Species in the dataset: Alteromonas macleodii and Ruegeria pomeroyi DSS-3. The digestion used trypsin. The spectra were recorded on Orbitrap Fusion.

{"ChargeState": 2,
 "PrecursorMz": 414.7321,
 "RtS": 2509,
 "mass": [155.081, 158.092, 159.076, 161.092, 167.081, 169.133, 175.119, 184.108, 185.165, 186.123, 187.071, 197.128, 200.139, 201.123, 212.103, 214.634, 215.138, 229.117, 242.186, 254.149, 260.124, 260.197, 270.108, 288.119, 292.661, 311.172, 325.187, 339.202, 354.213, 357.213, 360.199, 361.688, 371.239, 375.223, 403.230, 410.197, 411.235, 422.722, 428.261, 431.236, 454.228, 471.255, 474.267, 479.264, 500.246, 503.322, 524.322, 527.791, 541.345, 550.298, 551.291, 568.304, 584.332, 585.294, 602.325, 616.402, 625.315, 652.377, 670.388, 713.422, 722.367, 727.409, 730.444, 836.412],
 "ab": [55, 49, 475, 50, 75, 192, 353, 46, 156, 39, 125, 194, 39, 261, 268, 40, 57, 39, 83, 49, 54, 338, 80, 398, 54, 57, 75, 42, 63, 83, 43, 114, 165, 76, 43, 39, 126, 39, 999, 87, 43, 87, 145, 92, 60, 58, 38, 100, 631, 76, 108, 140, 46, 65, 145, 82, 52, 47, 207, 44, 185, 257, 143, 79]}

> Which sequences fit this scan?
TGEIGPVR
Chance of being right: 99%

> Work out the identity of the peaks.
428.261 y4
541.345 y5
159.076 b2
288.119 b3
175.119 y1
727.409 y7
670.388 y6
197.128 internal PV
169.133 internal PV-CO
371.239 y3
411.235 y4-NH3
187.071 internal GE
270.108 b3-H2O
354.213 y3-NH3
155.081 internal GP
260.124 a3
254.149 internal GPV
158.092 y1-NH3
652.377 y6-H2O
214.634 y4²⁺
524.322 y5-NH3
Looks chimeric with: PNLKDLK, 2+, precursor 414.25. Ions: b2 212.103, y2 260.197, b3 325.187, y3 375.223, y4 503.322, b5 568.304, y5 616.402, y6 730.444